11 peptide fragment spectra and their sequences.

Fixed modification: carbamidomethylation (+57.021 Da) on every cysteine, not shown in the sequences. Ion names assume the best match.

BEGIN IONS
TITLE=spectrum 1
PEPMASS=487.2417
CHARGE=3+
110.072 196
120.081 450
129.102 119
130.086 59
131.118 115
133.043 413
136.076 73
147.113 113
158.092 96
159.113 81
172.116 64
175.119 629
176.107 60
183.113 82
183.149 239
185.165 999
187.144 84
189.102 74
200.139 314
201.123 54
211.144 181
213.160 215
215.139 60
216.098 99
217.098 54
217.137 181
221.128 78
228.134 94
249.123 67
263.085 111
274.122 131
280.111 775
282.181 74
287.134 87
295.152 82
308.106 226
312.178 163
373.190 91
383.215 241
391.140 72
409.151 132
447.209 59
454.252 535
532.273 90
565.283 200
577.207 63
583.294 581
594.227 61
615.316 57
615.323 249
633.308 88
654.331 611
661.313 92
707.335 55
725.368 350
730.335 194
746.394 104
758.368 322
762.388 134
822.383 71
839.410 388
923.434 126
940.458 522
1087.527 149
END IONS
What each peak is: {"imm(H)": 110.072, "imm(F)": 120.081, "imm(C(cam))": 133.043, "y1-NH3": 158.092, "y1": 175.119, "a2": 185.165, "b2": 213.160, "internal-TN": 216.098, "internal-FT-CO": 221.128, "internal-FT": 249.123, "internal-LC": 274.122, "internal-CF-CO": 280.111, "internal-TNA": 287.134, "y2-NH3": 295.152, "internal-CF": 308.106, "y2": 312.178, "b3": 373.190, "y3": 383.215, "internal-CFT-H2O": 391.140, "internal-CFT": 409.151, "y4": 454.252, "y5-H2O": 565.283, "y5": 583.294, "y6": 654.331, "y7": 725.368, "y8-NH3": 822.383, "y8": 839.410, "y9-NH3": 923.434, "y9": 940.458, "y10": 1087.527}
Candidate: VLCFTNAAEAAHR 99%
Formula: C62H98N20O19S; Precursor error: -0.4 ppm; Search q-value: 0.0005

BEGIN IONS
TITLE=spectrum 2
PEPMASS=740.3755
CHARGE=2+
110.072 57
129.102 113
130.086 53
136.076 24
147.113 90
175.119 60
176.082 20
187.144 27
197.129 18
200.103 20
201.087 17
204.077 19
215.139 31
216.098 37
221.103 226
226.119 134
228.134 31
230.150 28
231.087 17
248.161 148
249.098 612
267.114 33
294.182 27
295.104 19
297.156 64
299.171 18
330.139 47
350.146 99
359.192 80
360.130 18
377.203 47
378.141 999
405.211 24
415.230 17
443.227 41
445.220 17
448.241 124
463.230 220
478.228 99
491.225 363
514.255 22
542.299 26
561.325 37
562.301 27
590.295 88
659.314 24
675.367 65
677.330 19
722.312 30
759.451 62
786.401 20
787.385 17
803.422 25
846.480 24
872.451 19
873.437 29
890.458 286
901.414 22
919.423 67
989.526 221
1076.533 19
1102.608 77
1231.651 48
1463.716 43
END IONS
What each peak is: {"imm(H)": 110.072, "y1-H2O": 129.102, "y1-NH3": 130.086, "y1": 147.113, "internal-AE": 201.087, "internal-SQ": 216.098, "a2": 221.103, "internal-NL": 228.134, "y2-H2O": 230.150, "b2-H2O": 231.087, "y2": 248.161, "b2": 249.098, "internal-NLA": 299.171, "internal-SQN": 330.139, "a3": 350.146, "y3-H2O": 359.192, "b3-H2O": 360.130, "y3": 377.203, "b3": 378.141, "internal-SQNL": 443.227, "y4": 448.241, "a4": 463.230, "b4": 491.225, "y5": 561.325, "a5": 562.301, "b5": 590.295, "b6-H2O": 659.314, "y6": 675.367, "b6": 677.330, "y7-NH3": 786.401, "y7": 803.422, "y8-H2O": 872.451, "y8-NH3": 873.437, "y8": 890.458, "b8-H2O": 901.414, "b8": 919.423, "y9": 989.526, "y10": 1102.608, "y11": 1231.651}
Candidate: [-17.0265]-QHEIVSQNLAETK 99%
Formula: C63H102N18O23; Precursor error: -0.1 ppm; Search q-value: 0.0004

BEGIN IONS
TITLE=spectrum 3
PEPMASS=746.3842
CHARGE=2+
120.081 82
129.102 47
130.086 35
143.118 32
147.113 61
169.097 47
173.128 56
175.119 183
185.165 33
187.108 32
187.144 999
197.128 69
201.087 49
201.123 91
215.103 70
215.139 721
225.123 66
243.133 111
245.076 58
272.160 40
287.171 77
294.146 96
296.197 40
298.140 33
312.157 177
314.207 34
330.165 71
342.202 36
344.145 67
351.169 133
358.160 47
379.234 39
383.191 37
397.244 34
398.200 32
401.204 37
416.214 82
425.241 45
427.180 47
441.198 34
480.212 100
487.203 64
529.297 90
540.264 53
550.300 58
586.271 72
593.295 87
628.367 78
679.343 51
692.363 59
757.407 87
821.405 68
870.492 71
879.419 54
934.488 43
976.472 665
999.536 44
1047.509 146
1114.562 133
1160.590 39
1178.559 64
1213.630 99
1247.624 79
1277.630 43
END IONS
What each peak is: {"y1-H2O": 129.102, "y1-NH3": 130.086, "y1": 147.113, "internal-VD-CO": 187.108, "a2": 187.144, "b2-H2O": 197.128, "internal-VD": 215.103, "b2": 215.139, "internal-EL-H2O": 225.123, "internal-EL": 243.133, "internal-DE": 245.076, "y3-CH4SO": 287.171, "y2": 294.146, "b3-H2O": 296.197, "b3": 314.207, "internal-LEV": 342.202, "internal-VDE": 344.145, "y3": 351.169, "internal-DEL": 358.160, "y4-CH4SO": 416.214, "y4": 480.212, "internal-DELE": 487.203, "y5-CH4SO": 529.297, "b5-H2O": 540.264, "y5": 593.295, "y6-CH4SO": 628.367, "y6": 692.363, "y7-CH4SO": 757.407, "y7": 821.405, "y8-CH4SO": 870.492, "y8": 934.488, "y9-CH4SO": 999.536, "y10-CH4SO": 1114.562, "y10": 1178.559, "y11-CH4SO": 1213.630, "y11": 1277.630}
Candidate: TLVDELEVIEGM[+15.9949]K 99%
Formula: C64H110N14O24S; Precursor error: +0.0 ppm; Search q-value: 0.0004; Source protein: Heat shock protein 60 (Hsp60, A0A2H1WYZ7)

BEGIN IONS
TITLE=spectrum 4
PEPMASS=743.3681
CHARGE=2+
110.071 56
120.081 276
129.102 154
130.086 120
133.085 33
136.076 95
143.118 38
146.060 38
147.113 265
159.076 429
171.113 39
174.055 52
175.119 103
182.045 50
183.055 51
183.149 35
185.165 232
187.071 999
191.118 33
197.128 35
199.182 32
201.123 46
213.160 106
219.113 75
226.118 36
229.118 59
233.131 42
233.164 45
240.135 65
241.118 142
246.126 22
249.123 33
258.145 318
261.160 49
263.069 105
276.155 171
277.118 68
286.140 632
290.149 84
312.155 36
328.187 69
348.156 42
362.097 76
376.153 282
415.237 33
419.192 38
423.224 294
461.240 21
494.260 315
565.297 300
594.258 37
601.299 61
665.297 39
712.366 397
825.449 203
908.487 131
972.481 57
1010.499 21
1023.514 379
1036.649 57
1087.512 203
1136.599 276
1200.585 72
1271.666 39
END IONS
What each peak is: {"imm(F)": 120.081, "y1-H2O": 129.102, "y1-NH3": 130.086, "internal-AV-CO": 143.118, "y1": 147.113, "a2": 159.076, "internal-AV": 171.113, "internal-VL-CO": 185.165, "b2": 187.071, "internal-FA-CO": 191.118, "internal-LD-CO": 201.123, "internal-VL": 213.160, "internal-FA": 219.113, "internal-LD": 229.118, "internal-LF-CO": 233.164, "internal-FE-CO": 249.123, "a3": 258.145, "internal-LF": 261.160, "internal-DM[+15.9949]": 263.069, "y2": 276.155, "internal-FE": 277.118, "b3": 286.140, "internal-FAA": 290.149, "internal-VLD": 328.187, "internal-AFE": 348.156, "internal-LDM[+15.9949]": 376.153, "internal-AAFE": 419.192, "y3": 423.224, "y4": 494.260, "y5": 565.297, "y6": 712.366, "y7": 825.449, "y8-CH4SO": 908.487, "y8": 972.481, "y9-CH4SO": 1023.514, "y9": 1087.512, "y10-CH4SO": 1136.599, "y10": 1200.585}
Candidate: DAVLDM[+15.9949]LFAAFEK 99%
Formula: C68H104N14O21S; Precursor error: -0.3 ppm; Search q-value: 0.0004; Source protein: General transcription factor IIF subunit 2 (LOC118273003, A0A9R0D9R3)

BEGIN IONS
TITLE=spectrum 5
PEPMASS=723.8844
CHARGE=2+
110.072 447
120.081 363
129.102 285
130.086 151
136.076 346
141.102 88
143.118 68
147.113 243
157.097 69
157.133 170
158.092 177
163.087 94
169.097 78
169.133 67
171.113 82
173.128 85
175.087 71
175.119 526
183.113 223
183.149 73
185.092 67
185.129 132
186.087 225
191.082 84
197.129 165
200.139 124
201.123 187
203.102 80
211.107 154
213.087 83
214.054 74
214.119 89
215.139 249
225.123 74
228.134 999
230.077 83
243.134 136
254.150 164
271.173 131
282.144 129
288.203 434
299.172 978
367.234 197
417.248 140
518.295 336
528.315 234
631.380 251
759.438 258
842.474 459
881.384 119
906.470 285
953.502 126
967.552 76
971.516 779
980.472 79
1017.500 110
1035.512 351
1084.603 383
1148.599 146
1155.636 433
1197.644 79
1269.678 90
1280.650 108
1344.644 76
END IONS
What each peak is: {"internal-AL-CO": 157.133, "y1-NH3": 158.092, "y1": 175.119, "internal-AL": 185.129, "internal-NA": 186.087, "internal-LT-H2O": 197.129, "a2": 200.139, "b2-NH3": 211.107, "internal-LT": 215.139, "internal-LE-H2O": 225.123, "b2": 228.134, "internal-LE": 243.134, "a3": 271.173, "b3-NH3": 282.144, "y2": 288.203, "b3": 299.172, "y3": 417.248, "y4": 518.295, "y5": 631.380, "y6": 759.438, "y7-CH4SO": 842.474, "y7": 906.470, "y8-CH4SO": 971.516, "y8-H2O": 1017.500, "y8": 1035.512, "y9-CH4SO": 1084.603, "y9": 1148.599, "y10-CH4SO": 1155.636, "y11-CH4SO": 1269.678}
Candidate: INALEM[+15.9949]QLTELR 99%
Formula: C61H107N17O21S; Precursor error: -0.4 ppm; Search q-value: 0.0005

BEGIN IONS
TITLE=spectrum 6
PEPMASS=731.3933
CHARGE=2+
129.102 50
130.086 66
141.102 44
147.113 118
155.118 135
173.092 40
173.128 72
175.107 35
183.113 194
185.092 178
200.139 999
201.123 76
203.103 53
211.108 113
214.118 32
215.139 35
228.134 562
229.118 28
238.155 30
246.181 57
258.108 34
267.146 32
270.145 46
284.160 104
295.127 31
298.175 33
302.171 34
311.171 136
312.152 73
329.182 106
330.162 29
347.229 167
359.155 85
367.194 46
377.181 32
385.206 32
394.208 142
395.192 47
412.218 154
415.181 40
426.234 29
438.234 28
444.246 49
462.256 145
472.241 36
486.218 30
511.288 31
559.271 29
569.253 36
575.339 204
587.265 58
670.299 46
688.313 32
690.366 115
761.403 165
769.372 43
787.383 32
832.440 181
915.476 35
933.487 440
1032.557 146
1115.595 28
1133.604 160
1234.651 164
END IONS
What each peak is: {"y1-H2O": 129.102, "y1-NH3": 130.086, "y1": 147.113, "internal-TA": 173.092, "internal-TV-CO": 173.128, "internal-TT-CO": 175.107, "internal-TV-H2O": 183.113, "internal-TT-H2O": 185.092, "a2": 200.139, "internal-TV": 201.123, "internal-TT": 203.103, "b2-NH3": 211.108, "internal-LT": 215.139, "b2": 228.134, "internal-DL": 229.118, "y2": 246.181, "internal-AAD": 258.108, "internal-TTV-H2O": 284.160, "internal-TTV": 302.171, "b3-H2O": 311.171, "b3-NH3": 312.152, "b3": 329.182, "y3": 347.229, "internal-TAAD": 359.155, "b4-H2O": 412.218, "internal-ADLD": 415.181, "y4-H2O": 444.246, "y4": 462.256, "b5-H2O": 511.288, "y5": 575.339, "y6": 690.366, "y7": 761.403, "y8": 832.440, "y9-H2O": 915.476, "y9": 933.487, "y10": 1032.557, "y11-H2O": 1115.595, "y11": 1133.604, "y12": 1234.651}
Candidate: NLTTVTAADLDTVK 99%
Formula: C62H108N16O24; Precursor error: -0.1 ppm; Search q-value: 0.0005

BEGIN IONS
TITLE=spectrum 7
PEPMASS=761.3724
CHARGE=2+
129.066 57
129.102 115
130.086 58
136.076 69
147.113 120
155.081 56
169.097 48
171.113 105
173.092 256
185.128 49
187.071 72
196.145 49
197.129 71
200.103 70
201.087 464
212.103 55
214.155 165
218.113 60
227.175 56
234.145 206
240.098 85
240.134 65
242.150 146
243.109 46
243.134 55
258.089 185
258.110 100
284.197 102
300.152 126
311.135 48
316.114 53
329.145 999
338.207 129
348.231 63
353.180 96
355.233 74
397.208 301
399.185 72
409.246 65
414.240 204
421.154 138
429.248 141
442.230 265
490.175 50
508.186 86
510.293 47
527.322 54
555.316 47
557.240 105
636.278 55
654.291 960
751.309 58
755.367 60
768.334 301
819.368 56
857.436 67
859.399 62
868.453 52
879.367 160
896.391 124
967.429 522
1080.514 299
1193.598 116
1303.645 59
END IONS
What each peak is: {"y1-H2O": 129.102, "y1-NH3": 130.086, "imm(Y)": 136.076, "y1": 147.113, "a2": 173.092, "internal-LA": 185.128, "internal-AQ": 200.103, "b2": 201.087, "internal-NP": 212.103, "internal-QL-CO": 214.155, "internal-LL": 227.175, "y2": 234.145, "internal-EQ-H2O": 240.098, "internal-QL": 242.150, "internal-QN": 243.109, "internal-PC": 258.089, "internal-EQ": 258.110, "b3-H2O": 311.135, "b3": 329.145, "internal-QLL": 355.233, "y3": 397.208, "internal-PCY": 421.154, "b4": 442.230, "internal-PCYS": 508.186, "a5": 527.322, "b5": 555.316, "y4": 557.240, "y5-H2O": 636.278, "y5": 654.291, "y6-NH3": 751.309, "y6": 768.334, "b8": 868.453, "y7-NH3": 879.367, "y7": 896.391, "y8": 967.429, "y9": 1080.514, "y10": 1193.598, "y11-H2O": 1303.645}
Candidate: AEQLLAQNPCYSK 99%
Formula: C65H104N18O22S; Precursor error: +0.6 ppm; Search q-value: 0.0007

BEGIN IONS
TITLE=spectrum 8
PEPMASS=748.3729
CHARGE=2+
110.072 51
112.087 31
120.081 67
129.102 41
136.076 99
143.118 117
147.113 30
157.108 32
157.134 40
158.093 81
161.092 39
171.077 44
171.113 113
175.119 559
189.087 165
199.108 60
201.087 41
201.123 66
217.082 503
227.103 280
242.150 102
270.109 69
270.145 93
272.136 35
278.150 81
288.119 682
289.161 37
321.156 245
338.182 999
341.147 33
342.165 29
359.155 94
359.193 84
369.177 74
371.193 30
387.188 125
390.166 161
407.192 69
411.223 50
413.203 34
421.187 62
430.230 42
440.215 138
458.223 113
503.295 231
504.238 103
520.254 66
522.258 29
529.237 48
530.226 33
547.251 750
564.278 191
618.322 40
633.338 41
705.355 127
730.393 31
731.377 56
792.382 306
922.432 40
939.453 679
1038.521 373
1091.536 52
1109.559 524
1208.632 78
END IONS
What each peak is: {"imm(R-NH3)": 112.087, "imm(F)": 120.081, "internal-AV-CO": 143.118, "y1-H2O": 157.108, "y1-NH3": 158.093, "internal-AV": 171.113, "y1": 175.119, "a2": 189.087, "internal-EA": 201.087, "b2": 217.082, "internal-AVA": 242.150, "b3-H2O": 270.109, "y2-NH3": 272.136, "b3": 288.119, "y2": 289.161, "a4": 359.193, "b4-H2O": 369.177, "internal-EAVA": 371.193, "b4": 387.188, "a5": 430.230, "b5-H2O": 440.215, "b5": 458.223, "y4": 503.295, "y5": 618.322, "y6": 705.355, "y7": 792.382, "y8-NH3": 922.432, "y8": 939.453, "y9": 1038.521, "y10": 1109.559, "y11": 1208.632}
Candidate: SEAVAVFSSDTLNR 99%
Formula: C63H102N18O24; Precursor error: -0.1 ppm; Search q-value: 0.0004

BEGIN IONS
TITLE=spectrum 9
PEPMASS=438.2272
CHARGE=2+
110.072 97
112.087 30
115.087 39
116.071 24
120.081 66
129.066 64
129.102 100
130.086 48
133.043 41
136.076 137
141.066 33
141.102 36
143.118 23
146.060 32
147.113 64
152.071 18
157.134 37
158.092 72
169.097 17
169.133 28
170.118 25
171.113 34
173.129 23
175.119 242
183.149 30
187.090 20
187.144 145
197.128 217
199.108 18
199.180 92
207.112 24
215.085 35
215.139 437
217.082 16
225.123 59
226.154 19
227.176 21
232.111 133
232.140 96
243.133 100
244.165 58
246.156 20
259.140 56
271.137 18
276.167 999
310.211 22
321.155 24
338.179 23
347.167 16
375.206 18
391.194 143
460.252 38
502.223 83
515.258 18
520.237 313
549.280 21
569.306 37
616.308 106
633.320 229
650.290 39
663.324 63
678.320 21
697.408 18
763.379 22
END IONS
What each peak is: {"imm(R-NH3)": 112.087, "y1-NH3": 158.092, "y1": 175.119, "internal-LI-CO": 199.180, "a2": 215.139, "internal-DT": 217.082, "b2-H2O": 225.123, "internal-LI": 227.176, "b2": 243.133, "y2-NH3": 259.140, "y2": 276.167, "y3": 391.194, "y4-H2O": 502.223, "y4": 520.237, "y5": 633.320}
Candidate: ELIEDTR 95%
Formula: C36H62N10O15; Precursor error: +0.3 ppm; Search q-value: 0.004

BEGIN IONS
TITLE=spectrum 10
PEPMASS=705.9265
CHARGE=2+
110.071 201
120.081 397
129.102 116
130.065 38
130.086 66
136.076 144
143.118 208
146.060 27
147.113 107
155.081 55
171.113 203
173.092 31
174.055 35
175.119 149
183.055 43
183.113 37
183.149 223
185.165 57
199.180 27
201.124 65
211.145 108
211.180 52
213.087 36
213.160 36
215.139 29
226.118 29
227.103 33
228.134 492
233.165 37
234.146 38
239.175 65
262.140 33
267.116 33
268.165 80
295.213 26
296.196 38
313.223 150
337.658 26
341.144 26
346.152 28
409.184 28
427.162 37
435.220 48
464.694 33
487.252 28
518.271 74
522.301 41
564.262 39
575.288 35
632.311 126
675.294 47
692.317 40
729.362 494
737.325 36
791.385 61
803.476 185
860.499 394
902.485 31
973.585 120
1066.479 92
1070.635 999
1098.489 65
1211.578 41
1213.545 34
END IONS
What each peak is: {"imm(Y)": 136.076, "a2": 143.118, "internal-GP": 155.081, "b2": 171.113, "y1": 175.119, "internal-LP-CO": 183.149, "internal-LP": 211.145, "internal-GPA": 226.118, "b3": 228.134, "internal-GLP": 268.165, "y4": 522.301, "y7": 803.476, "y8": 860.499, "y9": 973.585, "y10": 1070.635}
Candidate: GLGLPLGPALALYR 99%
Formula: C67H111N17O16; Precursor error: -0.7 ppm; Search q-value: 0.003

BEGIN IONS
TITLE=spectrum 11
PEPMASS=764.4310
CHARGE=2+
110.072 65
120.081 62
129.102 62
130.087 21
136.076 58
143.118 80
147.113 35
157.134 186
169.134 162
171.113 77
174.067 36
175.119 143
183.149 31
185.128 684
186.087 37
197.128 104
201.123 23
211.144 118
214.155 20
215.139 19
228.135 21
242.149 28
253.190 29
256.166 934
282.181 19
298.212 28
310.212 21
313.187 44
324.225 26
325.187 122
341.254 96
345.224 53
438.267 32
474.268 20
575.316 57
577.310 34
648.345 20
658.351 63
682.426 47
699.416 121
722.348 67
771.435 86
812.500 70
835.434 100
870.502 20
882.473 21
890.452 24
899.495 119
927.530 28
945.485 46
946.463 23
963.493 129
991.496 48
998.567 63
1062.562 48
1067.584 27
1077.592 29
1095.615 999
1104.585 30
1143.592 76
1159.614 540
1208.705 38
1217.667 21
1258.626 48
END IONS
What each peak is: {"internal-AV-CO": 143.118, "a2": 157.134, "internal-PV-CO": 169.134, "internal-AV": 171.113, "y1": 175.119, "internal-LP-CO": 183.149, "b2": 185.128, "internal-PV": 197.128, "internal-LP": 211.144, "internal-QL-CO": 214.155, "internal-VQ": 228.135, "internal-QL": 242.149, "b3": 256.166, "internal-ALP": 282.181, "internal-LPV": 310.212, "internal-PVQ": 325.187, "y3": 345.224, "y4": 474.268, "y5": 575.316, "y6-CH4SO": 658.351, "y6": 722.348, "y7-CH4SO": 771.435, "y7": 835.434, "y8-CH4SO": 899.495, "y8-H2O": 945.485, "y8-NH3": 946.463, "y8": 963.493, "y9-CH4SO": 998.567, "y9": 1062.562, "y10-CH4SO": 1095.615, "y10": 1159.614, "y11-CH4SO": 1208.705}
Candidate: LAALPVQLM[+15.9949]TEAVR 99%
Formula: C67H118N18O20S; Precursor error: -1.0 ppm; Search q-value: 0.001; Source protein: Double-strand break repair protein (LOC118263515, A0A2H1WIB5)

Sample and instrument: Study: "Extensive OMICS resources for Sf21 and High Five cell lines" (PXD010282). The study covers Spodoptera frugiperda and Trichoplusia ni. Proteolysis was carried out with trypsin. These are deconvoluted peaks, so an ion of higher charge, the precursor included, can appear at its 1+ m/z.